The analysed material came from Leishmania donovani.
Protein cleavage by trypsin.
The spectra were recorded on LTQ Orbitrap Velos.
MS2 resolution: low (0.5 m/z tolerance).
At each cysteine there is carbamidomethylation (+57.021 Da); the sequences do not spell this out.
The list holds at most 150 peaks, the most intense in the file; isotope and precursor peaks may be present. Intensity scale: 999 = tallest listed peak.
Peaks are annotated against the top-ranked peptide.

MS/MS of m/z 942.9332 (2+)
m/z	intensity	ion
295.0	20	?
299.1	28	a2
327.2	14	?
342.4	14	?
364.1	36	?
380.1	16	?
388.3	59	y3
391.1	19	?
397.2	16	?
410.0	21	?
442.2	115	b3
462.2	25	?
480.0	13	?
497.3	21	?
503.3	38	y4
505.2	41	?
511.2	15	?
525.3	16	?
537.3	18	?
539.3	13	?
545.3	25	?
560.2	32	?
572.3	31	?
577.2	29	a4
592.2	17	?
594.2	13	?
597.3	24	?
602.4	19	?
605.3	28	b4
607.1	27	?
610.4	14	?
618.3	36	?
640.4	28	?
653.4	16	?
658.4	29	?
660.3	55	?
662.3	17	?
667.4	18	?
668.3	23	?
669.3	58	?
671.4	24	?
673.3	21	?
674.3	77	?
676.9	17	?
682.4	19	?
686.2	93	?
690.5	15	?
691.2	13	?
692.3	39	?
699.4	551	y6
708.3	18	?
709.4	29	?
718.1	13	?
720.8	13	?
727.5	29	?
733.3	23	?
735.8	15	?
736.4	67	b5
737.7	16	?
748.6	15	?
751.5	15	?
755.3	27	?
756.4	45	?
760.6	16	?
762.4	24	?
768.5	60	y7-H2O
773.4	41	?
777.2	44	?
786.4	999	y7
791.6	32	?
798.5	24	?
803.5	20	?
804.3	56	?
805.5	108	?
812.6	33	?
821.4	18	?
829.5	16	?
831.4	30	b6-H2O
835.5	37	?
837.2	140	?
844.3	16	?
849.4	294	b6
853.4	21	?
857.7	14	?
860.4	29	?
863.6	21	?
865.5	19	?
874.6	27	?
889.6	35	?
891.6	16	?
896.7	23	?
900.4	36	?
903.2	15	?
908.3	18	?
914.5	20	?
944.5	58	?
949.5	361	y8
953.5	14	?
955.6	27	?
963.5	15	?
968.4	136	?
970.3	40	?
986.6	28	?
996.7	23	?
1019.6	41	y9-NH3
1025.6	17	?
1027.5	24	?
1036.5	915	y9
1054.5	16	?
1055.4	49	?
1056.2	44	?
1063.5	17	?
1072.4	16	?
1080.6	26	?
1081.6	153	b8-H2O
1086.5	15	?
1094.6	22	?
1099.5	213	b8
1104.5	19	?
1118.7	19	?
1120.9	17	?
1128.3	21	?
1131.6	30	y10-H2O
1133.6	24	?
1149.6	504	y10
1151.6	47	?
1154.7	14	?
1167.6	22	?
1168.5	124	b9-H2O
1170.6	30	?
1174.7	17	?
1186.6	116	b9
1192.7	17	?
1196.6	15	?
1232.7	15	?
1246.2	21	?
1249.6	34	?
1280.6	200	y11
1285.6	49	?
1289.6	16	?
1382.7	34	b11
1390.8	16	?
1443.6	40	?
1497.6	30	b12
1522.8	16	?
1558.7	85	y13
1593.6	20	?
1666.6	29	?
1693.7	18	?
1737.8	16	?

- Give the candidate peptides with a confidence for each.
  YYDYMLSYSPVDNVR, secure, 99%

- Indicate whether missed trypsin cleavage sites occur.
  No.

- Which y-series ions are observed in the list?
  y3, y4, y6, y7, y8, y9, y10, y11 and y13.

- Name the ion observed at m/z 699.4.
  m/z 699.4 represents y6, namely the last 6 residues (PVDNVR), charge 1+.